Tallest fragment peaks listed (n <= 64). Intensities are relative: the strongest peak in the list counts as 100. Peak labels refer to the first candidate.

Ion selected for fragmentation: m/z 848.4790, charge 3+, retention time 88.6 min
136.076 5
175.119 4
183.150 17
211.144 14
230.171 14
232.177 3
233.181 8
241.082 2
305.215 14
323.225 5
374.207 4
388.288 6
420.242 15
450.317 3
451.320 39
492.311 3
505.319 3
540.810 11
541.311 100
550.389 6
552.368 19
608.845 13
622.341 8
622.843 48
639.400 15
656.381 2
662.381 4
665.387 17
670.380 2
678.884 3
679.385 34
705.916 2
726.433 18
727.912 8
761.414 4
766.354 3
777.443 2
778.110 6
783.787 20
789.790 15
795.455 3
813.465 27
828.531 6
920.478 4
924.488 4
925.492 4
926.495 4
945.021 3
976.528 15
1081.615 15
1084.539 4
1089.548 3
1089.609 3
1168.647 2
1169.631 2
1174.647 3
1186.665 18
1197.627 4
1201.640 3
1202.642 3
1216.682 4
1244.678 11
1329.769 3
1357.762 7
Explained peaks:
- y1 +K[+304.2071], 451.320
- y2 +T, 552.368
- y3 +S, 639.400
- y4 +S, 726.433
- y5 +S, 813.465
- y6 +Y, 976.528
- y7 +L, 1089.609
- y8 +P, 1186.665
- b1 +[+304.2071]-D, 420.242
- b4 +K[+304.2071]ND, 1081.615
- b4^2, 541.311
- b5 +Y, 1244.678
- b5^2, 622.843
- b6 +L, 1357.762
- b6^2, 679.385
- b7^2 +P, 727.912
- y5-H2O, 795.455
- y8-H2O, 1168.647
- y8-NH3, 1169.631
- b6-H2O^2, 670.380
- a5, 1216.682
- a6, 1329.769
- internal-LP-CO, 183.150
- internal-LP, 211.144
- internal-YLP, 374.207
- internal-K[+304.2071]ND, 662.381
- immonium Y, 136.076
- whole tag, 305.215
Ranked matches:
#1 [+304.2071]-DK[+304.2071]NDYLPLYSSSTK[+304.2071] - secure, 99%
Mass error: +2.0 ppm
Cleavages seen: 11 of 13
Precursor neutral mass: 2542.415 Da
Order not fixed by the main ion series: K2-D4

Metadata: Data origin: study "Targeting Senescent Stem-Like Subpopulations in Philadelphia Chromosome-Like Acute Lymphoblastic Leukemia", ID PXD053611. The analysed material came from Mus musculus. The sample: run type: fraction series; material: leukemia cells from xenograft; health: CRLF2-rearranged Ph-like B-cell acute lymphoblastic leukemia; treatment: ruxolitinib in vivo; extract: TiO2 phosphopeptide enrichment; mixed channels: ruxolitinib 0, 3, 7, 28, 56 days in two xenograft models; fraction: 17. Proteins were cut into peptides with trypsin. The instrument was Q Exactive HF, and the fragmentation method was HCD.